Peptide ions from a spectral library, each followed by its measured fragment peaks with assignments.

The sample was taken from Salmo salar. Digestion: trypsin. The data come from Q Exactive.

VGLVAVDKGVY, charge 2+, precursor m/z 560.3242
171.112	30	?
181.097	31	?
226.118	49	?
244.129	57	?
261.156	39	?
270.181	100	b3+
324.101	27	?
337.635	25	?
341.218	20	int(GLVA)
350.135	17	?
381.715	13	?
400.218	29	int(VDKG)
440.292	7	b5+
453.244	12	?
466.266	22	y4+
471.257	15	?
499.286	21	?
537.301	18	?
542.330	26	?
556.298	11	?
570.324	55	?
581.295	24	y5+
652.330	14	?
663.382	15	?
669.393	16	?
680.359	19	y6+
723.367	43	?
751.396	45	y7+
763.406	12	?
780.432	20	?
821.483	5	b9-H2O+
839.499	20	b9+
850.466	16	y8+
854.446	5	?
877.461	12	?
894.479	8	?
965.475	4	?
Confidence: 99%